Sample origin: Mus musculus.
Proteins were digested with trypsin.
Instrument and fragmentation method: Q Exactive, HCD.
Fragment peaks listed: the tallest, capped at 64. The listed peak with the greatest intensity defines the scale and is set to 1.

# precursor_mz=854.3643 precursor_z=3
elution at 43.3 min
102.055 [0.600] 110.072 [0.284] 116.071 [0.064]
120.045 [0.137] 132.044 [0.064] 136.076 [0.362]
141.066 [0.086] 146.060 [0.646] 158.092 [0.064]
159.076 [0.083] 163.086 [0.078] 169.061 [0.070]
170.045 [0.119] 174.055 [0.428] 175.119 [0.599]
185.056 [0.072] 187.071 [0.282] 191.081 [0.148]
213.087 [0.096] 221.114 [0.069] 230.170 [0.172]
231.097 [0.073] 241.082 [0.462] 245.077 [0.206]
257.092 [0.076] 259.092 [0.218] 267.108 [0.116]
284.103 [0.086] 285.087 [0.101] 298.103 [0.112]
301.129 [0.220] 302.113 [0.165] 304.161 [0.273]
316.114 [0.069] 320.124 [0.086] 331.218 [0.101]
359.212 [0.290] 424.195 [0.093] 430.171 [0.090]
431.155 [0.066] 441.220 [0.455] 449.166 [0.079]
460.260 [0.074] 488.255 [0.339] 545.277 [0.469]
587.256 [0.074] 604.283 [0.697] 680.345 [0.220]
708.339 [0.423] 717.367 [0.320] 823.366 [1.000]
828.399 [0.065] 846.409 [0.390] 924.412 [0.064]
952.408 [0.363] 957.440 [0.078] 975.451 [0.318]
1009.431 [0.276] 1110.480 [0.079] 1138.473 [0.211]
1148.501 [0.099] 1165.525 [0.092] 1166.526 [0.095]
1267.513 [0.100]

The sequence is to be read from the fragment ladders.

Precursor: m/z 854.3643; charge: 3+; neutral mass: 2560.071 Da.

y ladder, starting at 19.018 for water plus a proton, read from the C-terminus:
y1 175.119: +156.101 = R
y2 304.161: +129.042 = E
y3 441.220: +137.059 = H
y4 604.283: +163.063 = Y
y5 717.367: +113.084 = L/I
y6 846.409: +129.042 = E
y7 975.451: +129.042 = E
y8 1165.525: +190.074 = W(+3.99)
From the end of the y ladder to the whole peptide (MH+): 1395.55 = an unread stretch

b series, N-terminal end first, starting from the mass of a proton (1.007):
b1 359.212: +358.205 = E with the terminal +229.16
b2 488.255: +129.043 = E
b3 545.277: +57.022 = G
b4 708.339: +163.062 = Y
b5 823.366: +115.027 = D
b6 952.408: +129.042 = E
b7 1009.431: +57.023 = G
b8 1138.473: +129.042 = E
b9 1267.513: +129.040 = E

Across the two ladders, b 1267.513 to the complement of y 1165.525: 129.05 = E

Peptide: (tmt)-EEGYDEGEEEW(kyn)EEIYHER | calculated mass: 2560.072 Da. The masses do not tell L from I, so that choice is not read from the ladders.

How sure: 90%
Ions assigned: immonium E = 102.06, immonium H = 110.07, immonium Y = 136.08, y(1)-17 = 158.09, int EG-28 = 159.08, int EG-18 = 169.06, y(1) = 175.12, int EG = 187.07, y(3)^2+ = 221.11, tag ion = 230.17, int EE-28 = 231.10, int EE-18 = 241.08, int DE = 245.08, int EE = 259.09, int HE = 267.11, int EGE-18 = 298.10, int YH = 301.13, int EW(kyn)-18 = 302.11, y(2) = 304.16, int EGE = 316.11, int EW(kyn) = 320.12, a(1) = 331.22, b(1) = 359.21, y(3)-17 = 424.20, int YHE = 430.17, int EEW(kyn)-18 = 431.16, y(3) = 441.22, int EEW(kyn) = 449.17, a(2) = 460.26, b(2) = 488.26, b(3) = 545.28, y(4)-17 = 587.26, y(4) = 604.28, a(4) = 680.35, b(4) = 708.34, y(5) = 717.37, b(5) = 823.37, y(6)-18 = 828.40, y(6) = 846.41, a(6) = 924.41, b(6) = 952.41, y(7)-18 = 957.44, y(7) = 975.45, b(7) = 1009.43, a(8) = 1110.48, b(8) = 1138.47, y(8)-17 = 1148.50, y(8) = 1165.53, y(8) iso1 = 1166.53, b(9) = 1267.51